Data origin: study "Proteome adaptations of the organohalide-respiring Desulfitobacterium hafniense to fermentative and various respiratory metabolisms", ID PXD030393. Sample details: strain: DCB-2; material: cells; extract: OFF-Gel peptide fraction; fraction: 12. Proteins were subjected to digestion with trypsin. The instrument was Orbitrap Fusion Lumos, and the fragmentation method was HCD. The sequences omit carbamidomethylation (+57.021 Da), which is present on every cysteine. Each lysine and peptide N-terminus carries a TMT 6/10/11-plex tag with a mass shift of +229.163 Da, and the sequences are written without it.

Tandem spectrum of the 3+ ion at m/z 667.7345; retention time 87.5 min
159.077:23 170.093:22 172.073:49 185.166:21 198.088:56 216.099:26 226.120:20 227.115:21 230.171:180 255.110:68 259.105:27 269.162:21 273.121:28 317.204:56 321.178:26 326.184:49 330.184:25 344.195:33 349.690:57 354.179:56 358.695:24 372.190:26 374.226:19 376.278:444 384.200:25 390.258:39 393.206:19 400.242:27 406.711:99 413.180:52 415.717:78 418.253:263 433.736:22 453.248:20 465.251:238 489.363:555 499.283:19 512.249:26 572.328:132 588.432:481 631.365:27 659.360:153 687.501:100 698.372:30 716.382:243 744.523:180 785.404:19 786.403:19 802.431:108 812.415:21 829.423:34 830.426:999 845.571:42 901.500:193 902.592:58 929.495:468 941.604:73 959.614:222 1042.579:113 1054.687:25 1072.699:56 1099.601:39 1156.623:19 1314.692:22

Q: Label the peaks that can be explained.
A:
  376.278 y1
  489.363 y2
  588.432 y3
  687.501 y4
  744.523 y5
  845.571 y6
  902.592 y7
  959.614 y8
  1072.699 y9
  317.204 b1
  418.253 b2
  572.328 b4
  659.360 b5
  716.382 b6
  830.426 b7
  929.495 b8
  1042.579 b9
  1099.601 b10
  1156.623 b11
  1314.692 b13
  941.604 y8-H2O
  1054.687 y9-H2O
  400.242 b2-H2O
  698.372 b6-H2O
  812.415 b7-H2O
  390.258 a2
  631.365 a5
  802.431 a7
  901.500 a8
  159.077 internal GT
  172.073 internal GN
  198.088 internal GGT-H2O
  216.099 internal GGT
  259.105 internal SGN
  273.121 internal GGTG
  413.180 internal PGSGN
  512.249 internal PGSGNV
  230.171 tag ion

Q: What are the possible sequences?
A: STPGSGNVIGGTGVVLK - very strong, 99%

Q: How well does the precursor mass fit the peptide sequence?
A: Calculated m/z 667.7297 implies an error of +7.2 ppm.

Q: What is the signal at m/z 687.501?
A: m/z 687.501 is y4: the last 4 residues (VVLK), charge 1+.